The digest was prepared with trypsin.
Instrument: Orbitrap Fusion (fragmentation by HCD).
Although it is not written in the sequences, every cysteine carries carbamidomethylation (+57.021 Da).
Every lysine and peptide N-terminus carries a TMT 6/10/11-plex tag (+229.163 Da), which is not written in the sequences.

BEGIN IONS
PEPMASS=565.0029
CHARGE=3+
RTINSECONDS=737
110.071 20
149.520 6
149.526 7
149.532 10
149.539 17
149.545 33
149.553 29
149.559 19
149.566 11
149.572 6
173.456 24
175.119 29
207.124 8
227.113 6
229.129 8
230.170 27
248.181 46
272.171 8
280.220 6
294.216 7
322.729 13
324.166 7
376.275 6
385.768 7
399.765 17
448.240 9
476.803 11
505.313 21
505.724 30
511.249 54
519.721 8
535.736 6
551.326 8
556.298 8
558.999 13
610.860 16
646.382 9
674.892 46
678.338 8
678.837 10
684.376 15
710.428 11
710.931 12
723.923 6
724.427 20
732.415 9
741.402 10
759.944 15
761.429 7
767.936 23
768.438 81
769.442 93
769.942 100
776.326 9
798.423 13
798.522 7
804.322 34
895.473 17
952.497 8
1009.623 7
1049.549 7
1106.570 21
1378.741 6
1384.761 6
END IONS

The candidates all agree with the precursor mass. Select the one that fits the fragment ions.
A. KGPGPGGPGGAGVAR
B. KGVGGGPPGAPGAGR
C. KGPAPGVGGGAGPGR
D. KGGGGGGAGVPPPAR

A fits best.

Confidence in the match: very strong, 99%
Explained peaks:
175.12,y1
684.38,y8
741.40,y9
798.42,y10
895.47,y11
448.24,y11++
952.50,y12
1049.55,y13
1106.57,y14
294.22,b1++
322.73,b2++
798.52,b4
399.77,b4++
476.80,b6++
1009.62,b7
505.31,b7++
610.86,b10++
646.38,b11++
674.89,b12++
724.43,b13++
759.94,b14++
229.13,y2-NH3
559.00,precursor-H2O+++
230.17,whole tag